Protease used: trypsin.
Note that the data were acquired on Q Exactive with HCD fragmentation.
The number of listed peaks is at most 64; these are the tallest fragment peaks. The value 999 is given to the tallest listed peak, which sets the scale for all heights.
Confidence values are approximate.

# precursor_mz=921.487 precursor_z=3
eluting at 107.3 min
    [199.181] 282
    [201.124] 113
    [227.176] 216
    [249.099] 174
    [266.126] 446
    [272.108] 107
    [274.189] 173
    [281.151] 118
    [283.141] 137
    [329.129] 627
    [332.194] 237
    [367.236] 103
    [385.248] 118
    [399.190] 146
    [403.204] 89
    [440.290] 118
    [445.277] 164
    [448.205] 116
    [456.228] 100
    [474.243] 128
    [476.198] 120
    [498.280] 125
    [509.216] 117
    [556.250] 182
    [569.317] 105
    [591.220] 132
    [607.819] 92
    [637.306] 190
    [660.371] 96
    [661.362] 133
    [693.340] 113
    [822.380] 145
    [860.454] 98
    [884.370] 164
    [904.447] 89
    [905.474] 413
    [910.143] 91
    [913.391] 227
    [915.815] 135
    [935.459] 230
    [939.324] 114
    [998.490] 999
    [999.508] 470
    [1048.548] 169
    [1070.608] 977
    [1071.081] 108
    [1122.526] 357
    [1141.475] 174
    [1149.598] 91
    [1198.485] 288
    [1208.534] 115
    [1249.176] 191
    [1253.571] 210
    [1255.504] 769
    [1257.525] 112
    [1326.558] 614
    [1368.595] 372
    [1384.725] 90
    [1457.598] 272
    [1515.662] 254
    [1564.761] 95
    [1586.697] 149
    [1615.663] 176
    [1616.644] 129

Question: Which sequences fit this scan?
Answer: HQNELAELLTTEQGKPLAESLGEVR
Confidence in the match: secure, 99%
Other possibilities: none found

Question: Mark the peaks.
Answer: y2 +VR at 274.189, y6 at 660.371, y8 +AE at 860.454, y20(2+) at 1071.081, y23(2+) +NEL at 1249.176, b2 +HQ at 266.126, b4 +NE at 509.216, b6 +LA at 693.340, b7 +E at 822.380, b8 +L at 935.459, b9 +L at 1048.548, b10 +T at 1149.598, b14 at 1564.761, b2-17 at 249.099, precursor-17(3+) at 915.815